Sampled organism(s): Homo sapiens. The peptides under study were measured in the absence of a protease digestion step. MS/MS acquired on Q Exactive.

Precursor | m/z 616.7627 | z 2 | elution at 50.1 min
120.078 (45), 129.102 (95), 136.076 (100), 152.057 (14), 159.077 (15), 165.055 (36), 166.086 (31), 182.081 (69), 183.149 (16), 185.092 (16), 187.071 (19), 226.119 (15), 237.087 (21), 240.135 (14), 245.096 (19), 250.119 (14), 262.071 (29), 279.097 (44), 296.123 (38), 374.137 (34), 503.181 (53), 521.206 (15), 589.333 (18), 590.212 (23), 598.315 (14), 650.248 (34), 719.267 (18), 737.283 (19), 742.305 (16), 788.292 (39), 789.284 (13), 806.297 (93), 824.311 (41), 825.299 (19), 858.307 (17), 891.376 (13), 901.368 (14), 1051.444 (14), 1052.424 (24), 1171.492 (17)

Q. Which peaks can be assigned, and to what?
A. 120.078: immonium F, 136.076: immonium Y, 182.081: y(1), 245.096: int(PM[+15.9949]), 279.097: y(2)-NH3, 296.123: y(2), 374.137: int(PM[+15.9949]E), 503.181: int(PM[+15.9949]EE), 521.206: b(4), 590.212: int(PM[+15.9949]EES), 650.248: b(5), 719.267: b(6)-H2O, 737.283: b(6), 806.297: b(7)-H2O, 824.311: b(7), 1051.444: b(9)

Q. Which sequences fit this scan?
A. FPM[+15.9949]EESSINY
Match confidence: high, 98%

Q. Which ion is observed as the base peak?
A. m/z 136.076, ion immonium Y, the immonium ion of tyrosine.

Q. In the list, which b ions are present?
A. b4, b5, b6, b7 and b9.